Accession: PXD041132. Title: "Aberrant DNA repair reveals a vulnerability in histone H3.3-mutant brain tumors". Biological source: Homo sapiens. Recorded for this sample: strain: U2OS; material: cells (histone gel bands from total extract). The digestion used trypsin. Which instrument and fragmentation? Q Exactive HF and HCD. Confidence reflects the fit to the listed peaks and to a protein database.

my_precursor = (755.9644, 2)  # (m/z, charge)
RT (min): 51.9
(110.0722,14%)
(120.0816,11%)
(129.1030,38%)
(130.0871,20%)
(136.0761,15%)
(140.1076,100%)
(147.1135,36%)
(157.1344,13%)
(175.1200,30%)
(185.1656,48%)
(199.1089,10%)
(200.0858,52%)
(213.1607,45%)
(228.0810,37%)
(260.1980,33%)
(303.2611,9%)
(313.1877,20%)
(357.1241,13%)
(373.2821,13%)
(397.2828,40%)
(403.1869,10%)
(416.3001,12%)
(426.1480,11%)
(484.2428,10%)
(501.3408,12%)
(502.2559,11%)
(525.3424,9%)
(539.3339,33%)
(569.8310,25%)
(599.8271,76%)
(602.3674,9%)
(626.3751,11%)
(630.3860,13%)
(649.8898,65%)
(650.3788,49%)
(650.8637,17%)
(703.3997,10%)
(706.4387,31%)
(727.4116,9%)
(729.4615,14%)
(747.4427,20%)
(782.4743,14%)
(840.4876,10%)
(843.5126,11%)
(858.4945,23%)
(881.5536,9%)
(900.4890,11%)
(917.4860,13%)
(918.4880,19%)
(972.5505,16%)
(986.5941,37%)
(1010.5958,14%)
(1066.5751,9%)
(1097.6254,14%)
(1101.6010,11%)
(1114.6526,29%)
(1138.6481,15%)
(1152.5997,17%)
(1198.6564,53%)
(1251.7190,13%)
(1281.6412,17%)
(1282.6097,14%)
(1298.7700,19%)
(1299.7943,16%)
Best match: VLK[Propionyl]QKEVEQLIK - 0.90
Elemental formula: C69H123N17O20; Bond coverage: 11 of 11; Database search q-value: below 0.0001; Stretches of unproven order: none
Peak annotations:
y1-H2O 129.10
y1-NH3 130.09
y1 147.11
a2 185.17
b2 213.16
y2 260.20
internal K[Propionyl]Q 313.19
y3 373.28
b3 397.28
y4 501.34
b4 525.34
b9++ 569.83
b10++ 626.38
y5 630.39
y10++ 649.89
y11++ 706.44
y6 729.46
parent-NH3++ 747.44
b6 782.47
y7-H2O 840.49
y7 858.49
b7 881.55
y8 986.59
b8 1010.60
y9-NH3 1097.63
y9 1114.65
b9 1138.65
b10 1251.72
y10 1298.77